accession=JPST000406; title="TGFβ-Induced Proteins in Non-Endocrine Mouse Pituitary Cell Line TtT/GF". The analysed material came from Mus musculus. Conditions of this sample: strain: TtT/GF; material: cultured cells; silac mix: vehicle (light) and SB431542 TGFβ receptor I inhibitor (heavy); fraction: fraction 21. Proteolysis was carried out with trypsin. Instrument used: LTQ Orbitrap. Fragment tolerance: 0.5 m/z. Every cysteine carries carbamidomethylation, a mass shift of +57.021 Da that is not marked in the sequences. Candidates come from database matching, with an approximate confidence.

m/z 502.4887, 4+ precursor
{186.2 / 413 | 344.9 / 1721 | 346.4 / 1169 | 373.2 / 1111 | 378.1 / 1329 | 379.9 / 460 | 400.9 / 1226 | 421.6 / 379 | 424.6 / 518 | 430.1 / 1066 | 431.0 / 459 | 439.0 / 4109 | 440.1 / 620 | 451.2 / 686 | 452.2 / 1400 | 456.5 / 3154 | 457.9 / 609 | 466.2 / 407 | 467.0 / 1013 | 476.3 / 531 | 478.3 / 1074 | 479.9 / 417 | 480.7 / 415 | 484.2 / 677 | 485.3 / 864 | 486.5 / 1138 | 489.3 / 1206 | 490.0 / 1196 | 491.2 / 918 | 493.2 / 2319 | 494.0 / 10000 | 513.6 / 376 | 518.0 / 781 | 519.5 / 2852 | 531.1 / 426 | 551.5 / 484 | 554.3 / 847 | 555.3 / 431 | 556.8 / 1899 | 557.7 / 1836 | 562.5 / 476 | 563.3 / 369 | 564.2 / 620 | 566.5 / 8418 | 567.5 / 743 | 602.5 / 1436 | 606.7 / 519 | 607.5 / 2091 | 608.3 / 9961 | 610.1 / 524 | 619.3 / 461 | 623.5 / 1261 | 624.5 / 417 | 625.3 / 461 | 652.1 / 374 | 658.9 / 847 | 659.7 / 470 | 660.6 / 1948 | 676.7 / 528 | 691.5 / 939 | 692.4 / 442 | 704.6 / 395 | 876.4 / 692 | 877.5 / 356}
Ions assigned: 554.3 = y4, 691.5 = y5, 346.4 = y5²⁺, 660.6 = y12²⁺, 486.5 = y13³⁺, 519.5 = y14³⁺, 608.3 = y16³⁺, 186.2 = b2, 452.2 = b4, 344.9 = b6²⁺, 373.2 = b7²⁺, 658.9 = b13²⁺, 478.3 = b9-H2O²⁺, 378.1 = y10³⁺ or b11³⁺, 439.0 = b8²⁺ or y7²⁺, 566.5 = y10²⁺ or b11²⁺, 692.4 = y5 13C
Leading candidate: GQHEVHGMPSANAHNTWK[Label:13C(6)] [99%]
Monoisotopic mass: 2005.9273 Da; From protein: Stromal cell-derived factor 2-like protein 1 (Sdf2l1, Q9ESP1); Protein's organism: Mus musculus; Neutral mass: 2005.926 Da